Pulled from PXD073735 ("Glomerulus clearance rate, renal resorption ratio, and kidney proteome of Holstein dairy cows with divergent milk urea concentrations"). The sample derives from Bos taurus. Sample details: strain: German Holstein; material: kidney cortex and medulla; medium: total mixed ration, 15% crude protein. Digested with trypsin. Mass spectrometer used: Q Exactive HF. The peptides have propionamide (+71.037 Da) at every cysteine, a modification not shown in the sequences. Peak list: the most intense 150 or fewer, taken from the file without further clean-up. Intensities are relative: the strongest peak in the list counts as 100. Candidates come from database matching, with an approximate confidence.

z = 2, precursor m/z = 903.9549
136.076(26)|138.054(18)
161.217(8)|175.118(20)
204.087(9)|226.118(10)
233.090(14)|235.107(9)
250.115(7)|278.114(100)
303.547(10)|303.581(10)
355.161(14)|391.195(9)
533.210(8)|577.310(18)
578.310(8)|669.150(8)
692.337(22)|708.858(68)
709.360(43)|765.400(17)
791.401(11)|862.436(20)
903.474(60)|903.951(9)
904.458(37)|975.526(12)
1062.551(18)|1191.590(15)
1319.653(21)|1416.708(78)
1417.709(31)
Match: YNLPGAESLAVDW(ox)VTR (70%); alternatively another sequence or form (30%)
Assigned peaks: 175.12 y1; 577.31 y4; 692.34 y5; 791.40 y6; 862.44 y7; 975.53 y8; 1062.55 y9; 1191.59 y10; 1319.65 y12; 1416.71 y13; 708.86 y13 2+; 765.40 y14 2+; 278.11 b2; 391.20 b3; 250.12 a2; 903.95 parent 2+; 226.12 internal PGA; 355.16 internal PGAE; 136.08 imm(Y); 578.31 y4 isotope; 709.36 y13 2+ isotope; 1417.71 y13 isotope